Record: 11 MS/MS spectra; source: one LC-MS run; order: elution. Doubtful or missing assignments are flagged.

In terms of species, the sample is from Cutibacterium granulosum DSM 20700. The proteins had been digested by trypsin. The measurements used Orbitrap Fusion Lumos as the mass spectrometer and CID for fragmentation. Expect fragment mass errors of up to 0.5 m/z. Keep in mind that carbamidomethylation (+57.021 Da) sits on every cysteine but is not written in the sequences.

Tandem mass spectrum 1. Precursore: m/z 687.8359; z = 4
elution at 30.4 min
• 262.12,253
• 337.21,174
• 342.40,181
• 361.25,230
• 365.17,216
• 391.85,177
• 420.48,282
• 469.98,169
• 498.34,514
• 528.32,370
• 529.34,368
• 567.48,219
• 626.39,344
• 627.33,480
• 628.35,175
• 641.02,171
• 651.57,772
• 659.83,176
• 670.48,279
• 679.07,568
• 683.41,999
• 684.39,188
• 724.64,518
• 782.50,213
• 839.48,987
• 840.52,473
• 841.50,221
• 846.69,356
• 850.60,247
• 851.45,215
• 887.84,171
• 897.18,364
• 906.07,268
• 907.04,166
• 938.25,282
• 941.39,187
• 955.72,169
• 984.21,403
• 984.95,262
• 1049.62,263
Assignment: IGGHYVTTGYN[Deamidated]HASSYTVGVGQHVSR, fairly high
Annotation:
262.12 → y2
337.21 → a4
342.40 → y6^2
361.25 → y3
365.17 → b4
391.85 → y7^2
420.48 → y8^2
469.98 → y9^2
498.34 → y4
528.32 → b5
567.48 → y16^3
626.39 → y5
627.33 → b6
628.35 → b6 M+1
641.02 → y18^3
651.57 → b12^2
683.41 → y6
684.39 → y6 M+1
724.64 → y14^2
782.50 → y7
839.48 → y8
840.52 → y8 M+1
850.60 → y16^2
897.18 → b17-H2O^2
906.07 → b17^2
955.72 → b18^2
984.21 → b19^2
1049.62 → b10

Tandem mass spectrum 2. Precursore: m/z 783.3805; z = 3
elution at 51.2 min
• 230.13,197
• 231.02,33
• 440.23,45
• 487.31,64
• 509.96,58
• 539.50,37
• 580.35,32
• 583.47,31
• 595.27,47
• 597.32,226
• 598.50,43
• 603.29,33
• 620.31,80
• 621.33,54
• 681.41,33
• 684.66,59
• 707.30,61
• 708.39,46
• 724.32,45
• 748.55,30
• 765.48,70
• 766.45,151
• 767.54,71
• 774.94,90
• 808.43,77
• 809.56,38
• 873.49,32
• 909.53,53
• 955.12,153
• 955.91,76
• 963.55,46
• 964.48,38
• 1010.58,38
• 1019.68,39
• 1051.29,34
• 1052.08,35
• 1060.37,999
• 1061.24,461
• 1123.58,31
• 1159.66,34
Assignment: no reliable match

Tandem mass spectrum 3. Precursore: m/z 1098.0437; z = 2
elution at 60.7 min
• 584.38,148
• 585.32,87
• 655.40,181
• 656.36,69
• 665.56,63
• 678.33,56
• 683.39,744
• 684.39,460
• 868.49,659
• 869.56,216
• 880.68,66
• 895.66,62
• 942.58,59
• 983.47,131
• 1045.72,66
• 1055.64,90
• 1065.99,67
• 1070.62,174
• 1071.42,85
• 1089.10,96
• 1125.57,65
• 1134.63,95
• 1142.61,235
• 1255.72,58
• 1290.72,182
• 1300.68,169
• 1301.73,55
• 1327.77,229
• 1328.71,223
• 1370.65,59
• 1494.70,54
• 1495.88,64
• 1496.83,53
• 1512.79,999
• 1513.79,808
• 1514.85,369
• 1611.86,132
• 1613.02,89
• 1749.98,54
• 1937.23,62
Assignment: LGYLHVPDMVSN[Deamidated]GWAELHR, fairly high
Annotation:
584.38 → b5
655.40 → a6 or b12-H2O^2
665.56 → b6-H2O
683.39 → b6
868.49 → y7
869.56 → y7 M+1
895.66 → b8
942.58 → b17^2
983.47 → y8
1070.62 → y9
1071.42 → y9 M+1
1089.10 → precursor-H2O^2
1125.57 → b10
1300.68 → y11
1301.73 → y11 M+1
1327.77 → b12
1328.71 → b12 M+1
1494.70 → y13-H2O
1512.79 → y13
1513.79 → y13 M+1
1611.86 → y14
1613.02 → y14 M+1

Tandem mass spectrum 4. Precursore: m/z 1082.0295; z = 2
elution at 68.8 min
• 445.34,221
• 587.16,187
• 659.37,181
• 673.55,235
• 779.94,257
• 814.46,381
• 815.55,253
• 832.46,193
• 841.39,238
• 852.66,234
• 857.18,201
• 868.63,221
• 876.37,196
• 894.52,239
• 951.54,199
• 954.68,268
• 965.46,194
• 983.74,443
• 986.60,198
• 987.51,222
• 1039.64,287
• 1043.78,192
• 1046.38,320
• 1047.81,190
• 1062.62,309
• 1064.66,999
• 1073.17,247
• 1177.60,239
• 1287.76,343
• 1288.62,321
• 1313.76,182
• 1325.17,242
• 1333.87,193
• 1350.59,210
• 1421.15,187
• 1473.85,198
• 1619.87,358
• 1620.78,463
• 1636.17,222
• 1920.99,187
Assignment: TPFVVFGQWDGN[Deamidated]GVAAASNPK, medium or TPFVVFGQWDGNGVAAASN[Deamidated]PK, very low
The peaks do not settle the modification site.
Annotation under the best match:
445.34 → y4 or b4
673.55 → b6-H2O
814.46 → y9
815.55 → y9 M+1
986.60 → y11
1062.62 → b9
1073.17 → precursor-H2O^2
1177.60 → b10
1287.76 → y13
1288.62 → y13 M+1
1619.87 → y16

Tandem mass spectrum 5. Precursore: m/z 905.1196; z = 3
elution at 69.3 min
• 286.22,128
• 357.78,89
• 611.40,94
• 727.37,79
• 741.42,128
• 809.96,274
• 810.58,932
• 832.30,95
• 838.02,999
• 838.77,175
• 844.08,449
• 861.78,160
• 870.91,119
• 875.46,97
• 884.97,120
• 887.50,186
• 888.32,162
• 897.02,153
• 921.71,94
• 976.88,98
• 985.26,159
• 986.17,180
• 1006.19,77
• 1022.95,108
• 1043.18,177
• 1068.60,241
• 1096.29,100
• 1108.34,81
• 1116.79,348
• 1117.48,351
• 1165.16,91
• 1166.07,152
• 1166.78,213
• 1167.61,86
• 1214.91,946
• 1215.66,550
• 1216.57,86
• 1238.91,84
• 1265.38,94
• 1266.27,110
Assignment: LATPVFDGATEEEIQGLLDN[Deamidated]GRPNR, low or LATPVFDGATEEEIQGLLDNGRPN[Deamidated]R, very low
The peaks do not settle the modification site.
Annotation under the best match:
286.22 → b3
357.78 → y6^2
611.40 → b6-H2O
727.37 → b7-NH3
844.08 → y23^3
870.91 → y15^2
921.71 → y16^2
1043.18 → y19^2
1116.79 → y20^2
1166.07 → y21^2
1214.91 → y22^2
1265.38 → y23^2

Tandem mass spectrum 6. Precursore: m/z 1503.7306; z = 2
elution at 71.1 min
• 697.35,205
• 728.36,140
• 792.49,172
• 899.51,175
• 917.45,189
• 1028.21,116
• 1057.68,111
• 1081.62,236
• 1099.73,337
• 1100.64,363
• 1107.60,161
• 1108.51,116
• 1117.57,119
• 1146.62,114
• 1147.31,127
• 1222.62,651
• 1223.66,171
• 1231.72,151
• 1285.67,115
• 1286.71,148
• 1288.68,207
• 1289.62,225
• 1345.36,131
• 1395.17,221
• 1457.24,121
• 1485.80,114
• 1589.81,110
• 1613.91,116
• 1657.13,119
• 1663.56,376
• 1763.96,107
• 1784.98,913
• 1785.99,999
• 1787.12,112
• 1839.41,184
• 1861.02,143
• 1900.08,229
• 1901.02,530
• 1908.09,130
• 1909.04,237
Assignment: SMPDGGGLALAHN[Deamidated]GNLTNADELEQLIAQR, fairly high
Annotation:
697.35 → b8-H2O
728.36 → y6
899.51 → b10
1081.62 → y9-H2O
1099.73 → y9
1107.60 → b12
1108.51 → b12 M+1
1146.62 → y21^2
1222.62 → b13
1223.66 → b13 M+1
1231.72 → y23^2
1285.67 → y11
1288.68 → y25^2
1589.81 → b17-H2O
1613.91 → y14
1784.98 → y16
1785.99 → y16 M+1
1900.08 → y17

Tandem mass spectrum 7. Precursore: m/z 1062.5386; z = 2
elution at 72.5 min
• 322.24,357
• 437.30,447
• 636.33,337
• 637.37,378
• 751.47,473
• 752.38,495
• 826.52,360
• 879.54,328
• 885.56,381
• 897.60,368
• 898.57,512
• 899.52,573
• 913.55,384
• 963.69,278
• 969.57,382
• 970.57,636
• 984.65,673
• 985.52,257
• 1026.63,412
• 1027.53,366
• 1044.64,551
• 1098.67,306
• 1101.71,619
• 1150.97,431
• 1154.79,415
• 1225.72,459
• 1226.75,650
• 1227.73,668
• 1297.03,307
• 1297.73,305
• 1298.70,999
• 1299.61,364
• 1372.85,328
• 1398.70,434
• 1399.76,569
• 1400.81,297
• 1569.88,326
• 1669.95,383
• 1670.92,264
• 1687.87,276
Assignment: ALIEQGLTAEQAFDSIN[Deamidated]FR, high
Annotation:
322.24 → y2
437.30 → y3
637.37 → y5
752.38 → y6
826.52 → b8
879.54 → b9-H2O
897.60 → b9
899.52 → y7
970.57 → y8
1026.63 → b10
1098.67 → y9
1154.79 → b11
1225.72 → b12
1227.73 → y10
1298.70 → y11
1299.61 → y11 M+1
1372.85 → b13
1399.76 → y12
1400.81 → y12 M+1
1569.88 → y14
1669.95 → b16-H2O
1687.87 → b16

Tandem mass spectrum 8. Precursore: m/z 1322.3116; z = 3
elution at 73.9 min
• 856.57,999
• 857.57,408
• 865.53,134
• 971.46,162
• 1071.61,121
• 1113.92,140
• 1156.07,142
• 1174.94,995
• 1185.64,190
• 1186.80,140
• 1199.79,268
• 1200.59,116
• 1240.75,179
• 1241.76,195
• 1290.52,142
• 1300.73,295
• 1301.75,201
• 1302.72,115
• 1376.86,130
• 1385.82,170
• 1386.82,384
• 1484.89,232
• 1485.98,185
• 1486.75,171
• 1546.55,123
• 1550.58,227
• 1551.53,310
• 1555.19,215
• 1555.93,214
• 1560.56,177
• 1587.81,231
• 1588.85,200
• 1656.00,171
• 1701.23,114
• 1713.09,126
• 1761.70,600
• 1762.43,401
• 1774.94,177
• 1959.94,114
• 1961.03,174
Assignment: N[Deamidated]MHQVQSLDEYLTEHGQALDAVVSLDVDPQLLTER, very low or NMHQ[Deamidated]VQSLDEYLTEHGQALDAVVSLDVDPQLLTER, very low or NMHQVQ[Deamidated]SLDEYLTEHGQALDAVVSLDVDPQLLTER, very low or NMHQVQSLDEYLTEHGQ[Deamidated]ALDAVVSLDVDPQLLTER, very low
The peaks do not settle the modification site.
Annotation under the best match:
856.57 → y7
857.57 → y7 M+1
971.46 → y8
1156.07 → b20^2
1185.64 → y10
1186.80 → y10 M+1
1290.52 → b23^2
1385.82 → y12
1484.89 → y13
1485.98 → y13 M+1
1546.55 → b28-H2O^2
1555.19 → b28^2
1560.56 → b13

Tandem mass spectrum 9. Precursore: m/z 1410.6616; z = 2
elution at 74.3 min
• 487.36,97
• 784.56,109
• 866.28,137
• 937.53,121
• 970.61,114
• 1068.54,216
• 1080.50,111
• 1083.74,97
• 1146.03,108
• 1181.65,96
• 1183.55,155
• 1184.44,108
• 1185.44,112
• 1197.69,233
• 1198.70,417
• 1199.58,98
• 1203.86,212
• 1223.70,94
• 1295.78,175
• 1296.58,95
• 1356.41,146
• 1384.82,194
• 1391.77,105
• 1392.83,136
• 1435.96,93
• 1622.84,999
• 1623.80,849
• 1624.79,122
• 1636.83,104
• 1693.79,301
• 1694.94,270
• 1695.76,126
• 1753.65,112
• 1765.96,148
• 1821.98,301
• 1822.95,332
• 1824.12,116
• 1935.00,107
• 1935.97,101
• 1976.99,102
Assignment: WQVPTSWLGAAPQTIDMAAMQCSGGR via the M+1 peak, fairly high
Annotation:
937.53 → y9
970.61 → a8
1068.54 → y10
1183.55 → y11
1184.44 → y11 M+1
1197.69 → b11
1203.86 → y23^2
1622.84 → y15
1623.80 → y15 M+1
1636.83 → b15
1693.79 → y16
1694.94 → y16 M+1
1821.98 → y18
1822.95 → y18 M+1
1935.00 → y19
1935.97 → y19 M+1

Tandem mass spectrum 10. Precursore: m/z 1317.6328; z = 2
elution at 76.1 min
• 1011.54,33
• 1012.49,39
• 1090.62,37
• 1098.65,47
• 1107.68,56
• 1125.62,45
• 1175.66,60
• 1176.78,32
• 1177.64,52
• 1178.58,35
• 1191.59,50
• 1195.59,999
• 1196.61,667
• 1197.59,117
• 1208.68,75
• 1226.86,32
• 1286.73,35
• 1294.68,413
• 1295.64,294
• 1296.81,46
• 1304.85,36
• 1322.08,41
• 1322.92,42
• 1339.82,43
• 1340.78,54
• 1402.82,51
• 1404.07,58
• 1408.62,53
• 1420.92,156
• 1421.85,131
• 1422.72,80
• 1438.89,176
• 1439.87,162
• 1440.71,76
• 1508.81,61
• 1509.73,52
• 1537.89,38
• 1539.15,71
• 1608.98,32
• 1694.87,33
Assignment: none found

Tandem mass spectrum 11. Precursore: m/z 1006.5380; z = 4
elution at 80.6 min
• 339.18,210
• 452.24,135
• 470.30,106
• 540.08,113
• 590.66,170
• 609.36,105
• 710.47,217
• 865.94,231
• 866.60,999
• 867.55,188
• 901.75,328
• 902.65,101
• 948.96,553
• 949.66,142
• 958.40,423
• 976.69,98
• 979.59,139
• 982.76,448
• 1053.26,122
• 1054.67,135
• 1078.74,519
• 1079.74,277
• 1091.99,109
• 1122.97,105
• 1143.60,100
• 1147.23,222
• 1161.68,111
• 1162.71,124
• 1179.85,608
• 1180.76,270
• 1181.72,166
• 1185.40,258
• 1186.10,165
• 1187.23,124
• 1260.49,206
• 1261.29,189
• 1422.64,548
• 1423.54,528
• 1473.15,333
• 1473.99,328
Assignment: EQVLPLADLVTPNLFETQ[Deamidated]VLAGVDEITTVDQLKDAAR, low or EQVLPLADLVTPN[Deamidated]LFETQVLAGVDEITTVDQLKDAAR, very low or EQVLPLADLVTPNLFETQVLAGVDEITTVDQ[Deamidated]LKDAAR, very low
The peaks do not settle the modification site.
Annotation under the best match:
339.18 → b3-H2O
452.24 → b4-H2O
470.30 → b4
540.08 → b10^2
590.66 → b11^2
609.36 → y11^2
866.60 → b8
867.55 → b8 M+1
901.75 → y17^2
948.96 → y26^3
958.40 → y18^2
979.59 → b9
982.76 → y27^3
1078.74 → b10
1079.74 → b10 M+1
1091.99 → y30^3
1122.97 → y21^2
1147.23 → b21^2
1161.68 → b11-H2O
1162.71 → b11-NH3
1179.85 → b11
1180.76 → b11 M+1
1185.40 → y33^3
1422.64 → y26^2
1473.15 → y27^2